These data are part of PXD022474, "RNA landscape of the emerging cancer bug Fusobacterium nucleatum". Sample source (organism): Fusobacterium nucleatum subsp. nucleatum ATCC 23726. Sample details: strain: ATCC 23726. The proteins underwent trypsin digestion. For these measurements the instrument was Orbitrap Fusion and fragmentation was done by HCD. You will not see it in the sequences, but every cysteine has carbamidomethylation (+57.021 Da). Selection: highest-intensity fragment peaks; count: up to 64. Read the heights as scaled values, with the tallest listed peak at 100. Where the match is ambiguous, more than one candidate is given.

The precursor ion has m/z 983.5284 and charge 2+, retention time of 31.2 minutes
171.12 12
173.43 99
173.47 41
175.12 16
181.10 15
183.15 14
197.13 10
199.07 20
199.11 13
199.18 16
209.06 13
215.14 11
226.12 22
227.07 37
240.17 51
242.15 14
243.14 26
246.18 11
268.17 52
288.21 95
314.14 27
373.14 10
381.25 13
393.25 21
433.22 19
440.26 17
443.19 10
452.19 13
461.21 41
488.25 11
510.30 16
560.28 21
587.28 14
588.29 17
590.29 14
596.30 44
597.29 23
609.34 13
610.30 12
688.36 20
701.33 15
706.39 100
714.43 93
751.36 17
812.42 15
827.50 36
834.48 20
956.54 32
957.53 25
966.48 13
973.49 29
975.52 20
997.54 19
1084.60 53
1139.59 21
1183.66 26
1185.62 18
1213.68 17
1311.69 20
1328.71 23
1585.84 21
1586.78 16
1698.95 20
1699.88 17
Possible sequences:
1) [+26.0157]-QLLEQDEKELPITDLR (prob. 0.90)
Calculated monoisotopic mass: 1965.0419 Da
Precursor mass error: +0.2 ppm
Explained intensity: 30%
Bond coverage: 10 of 15
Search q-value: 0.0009
Taxon: Fusobacterium nucleatum
Neutral mass: 1965.042 Da
Matched peaks:
171.12 12 n/a
173.43 99 n/a
173.47 41 n/a
175.12 16 y1
181.10 15 n/a
183.15 14 n/a
197.13 10 n/a
199.07 20 n/a
199.11 13 n/a
199.18 16 n/a
209.06 13 n/a
215.14 11 n/a
226.12 22 n/a
227.07 37 n/a
240.17 51 a2
242.15 14 n/a
243.14 26 n/a
246.18 11 n/a
268.17 52 b2
288.21 95 y2
314.14 27 n/a
373.14 10 internal-EQD
381.25 13 b3
393.25 21 n/a
433.22 19 n/a
440.26 17 n/a
443.19 10 n/a
452.19 13 n/a
461.21 41 n/a
488.25 11 n/a
510.30 16 b4
560.28 21 n/a
587.28 14 n/a
588.29 17 n/a
590.29 14 n/a
596.30 44 n/a
597.29 23 n/a
609.34 13 n/a
610.30 12 n/a
688.36 20 n/a
701.33 15 n/a
706.39 100 n/a
714.43 93 y6
751.36 17 n/a
812.42 15 n/a
827.50 36 y7
834.48 20 n/a
956.54 32 y8
957.53 25 n/a
966.48 13 n/a
973.49 29 n/a
975.52 20 n/a
997.54 19 n/a
1084.60 53 n/a
1139.59 21 n/a
1183.66 26 n/a
1185.62 18 n/a
1213.68 17 y10
1311.69 20 y11-17
1328.71 23 y11
1585.84 21 y13
1586.78 16 n/a
1698.95 20 n/a
1699.88 17 n/a